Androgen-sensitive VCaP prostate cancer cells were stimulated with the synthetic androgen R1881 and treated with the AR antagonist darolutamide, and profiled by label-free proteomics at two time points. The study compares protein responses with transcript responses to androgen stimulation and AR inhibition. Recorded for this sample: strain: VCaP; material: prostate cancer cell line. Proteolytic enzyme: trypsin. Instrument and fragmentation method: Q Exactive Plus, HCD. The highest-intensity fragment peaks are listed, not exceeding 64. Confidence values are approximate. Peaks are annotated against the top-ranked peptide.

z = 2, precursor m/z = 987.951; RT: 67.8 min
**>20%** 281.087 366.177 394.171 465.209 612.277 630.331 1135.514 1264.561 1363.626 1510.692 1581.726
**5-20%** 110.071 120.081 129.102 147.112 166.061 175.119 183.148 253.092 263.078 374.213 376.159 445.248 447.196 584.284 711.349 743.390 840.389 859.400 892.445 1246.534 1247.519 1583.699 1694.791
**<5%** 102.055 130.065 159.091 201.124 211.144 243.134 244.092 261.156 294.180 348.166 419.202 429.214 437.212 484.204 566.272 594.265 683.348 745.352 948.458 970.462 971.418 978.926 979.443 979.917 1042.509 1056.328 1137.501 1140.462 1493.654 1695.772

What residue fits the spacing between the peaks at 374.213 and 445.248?
Measured gap 71.035 versus residue mass 71.037: a match to alanine (A).

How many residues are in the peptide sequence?
18 amino acid residues.

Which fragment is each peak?
175.12 y1; 374.21 y4; 445.25 y5; 630.33 y7; 745.35 y8; 859.40 y9; 1135.51 y11; 1264.56 y12; 1363.63 y13; 1510.69 y14; 1581.73 y15; 166.06 b1; 281.09 b2; 394.17 b3; 465.21 b4; 612.28 b5; 711.35 b6; 840.39 b7; 971.42 y10-NH3; 1246.53 y12-H2O; 1247.52 y12-NH3; 1493.65 y14-NH3; 263.08 b2-H2O; 376.16 b3-H2O; 447.20 b4-H2O; 594.27 b5-H2O; 253.09 a2; 366.18 a3; 437.21 a4; 584.28 a5; 683.35 a6; 979.44 prec-NH3++; 244.09 internal EN; 102.06 immonium E; 110.07 immonium H; 120.08 immonium F

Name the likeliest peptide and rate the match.
[Formyl]-HDIAFVEFENDGQAGAAR
Assignment confidence: 90%

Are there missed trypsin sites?
No missed sites.

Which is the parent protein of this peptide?
U2 small nuclear ribonucleoprotein B'' (SNRPB2, P08579), residues 187 to 204.

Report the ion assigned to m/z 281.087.
m/z: 281.087 | Ion: b2 | Description: the first 2 residues (HD), charge 1+

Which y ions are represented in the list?
y1, y4, y5, y7, y8, y9, y11, y12, y13, y14 and y15.